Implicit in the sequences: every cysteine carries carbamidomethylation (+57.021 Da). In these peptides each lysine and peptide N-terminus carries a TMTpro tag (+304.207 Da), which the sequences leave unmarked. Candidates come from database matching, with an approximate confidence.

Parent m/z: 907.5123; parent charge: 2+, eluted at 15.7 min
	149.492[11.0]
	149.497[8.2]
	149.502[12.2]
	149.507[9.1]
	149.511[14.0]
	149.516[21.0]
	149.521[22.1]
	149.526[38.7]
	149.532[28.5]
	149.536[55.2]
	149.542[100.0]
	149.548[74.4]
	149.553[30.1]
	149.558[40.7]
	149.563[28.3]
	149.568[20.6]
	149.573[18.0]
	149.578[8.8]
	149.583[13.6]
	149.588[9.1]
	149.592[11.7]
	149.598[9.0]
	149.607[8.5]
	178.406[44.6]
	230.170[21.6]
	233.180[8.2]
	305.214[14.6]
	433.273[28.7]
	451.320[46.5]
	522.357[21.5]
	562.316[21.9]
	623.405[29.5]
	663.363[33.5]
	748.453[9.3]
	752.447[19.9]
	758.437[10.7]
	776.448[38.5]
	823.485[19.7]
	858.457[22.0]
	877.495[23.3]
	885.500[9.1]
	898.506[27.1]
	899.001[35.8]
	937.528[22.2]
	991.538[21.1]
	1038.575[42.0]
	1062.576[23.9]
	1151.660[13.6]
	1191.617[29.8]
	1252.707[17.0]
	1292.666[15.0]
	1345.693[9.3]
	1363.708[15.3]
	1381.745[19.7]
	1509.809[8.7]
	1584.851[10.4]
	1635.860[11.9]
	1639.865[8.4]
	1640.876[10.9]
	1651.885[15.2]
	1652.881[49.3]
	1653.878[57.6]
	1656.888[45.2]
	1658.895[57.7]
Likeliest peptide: QETITNAETAK - 99%
Modified residues: only the fixed ones; Error: +1.2 ppm; Backbone bonds with an ion: 10 of 10; Protein match: Glucose-6-phosphate isomerase (GPI, P06744); Location: 216-226; Measured neutral mass: 1813.010 Da; Specificity: one end was not made by the enzyme
Marked peaks:
y1: 451.320
y7: 1038.575
b4: 776.448
parent-NH3++: 899.001
b3: 663.363
b8: 1191.617
y3: 623.405
b1: 433.273
parent-H2O++: 898.506
b7: 1062.576
b5: 877.495
y6: 937.528
b2: 562.316
y2: 522.357
b6: 991.538
y4: 752.447
y5: 823.485
y10: 1381.745
y9: 1252.707
b10: 1363.708
b9: 1292.666
tag ion: 305.214
y8: 1151.660
b4-H2O: 758.437
a4: 748.453
b10-H2O: 1345.693

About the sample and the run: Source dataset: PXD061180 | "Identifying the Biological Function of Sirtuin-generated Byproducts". Organism(s): Homo sapiens. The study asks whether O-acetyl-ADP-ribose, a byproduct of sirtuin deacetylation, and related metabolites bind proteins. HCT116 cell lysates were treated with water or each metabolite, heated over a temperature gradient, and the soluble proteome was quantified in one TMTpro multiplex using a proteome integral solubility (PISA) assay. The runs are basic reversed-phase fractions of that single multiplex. Conditions of this sample: strain: HCT116; material: cell lysate; extract: soluble fraction after 48-58 °C heat gradient; multiplexed treatments: water control, O-acetyl-ADP-ribose, ADP-ribose, nicotinamide, NAD, AMP (1 mM each). Proteins were subjected to digestion with trypsin. Precursors were fragmented using HCD; instrument: Orbitrap Fusion Lumos.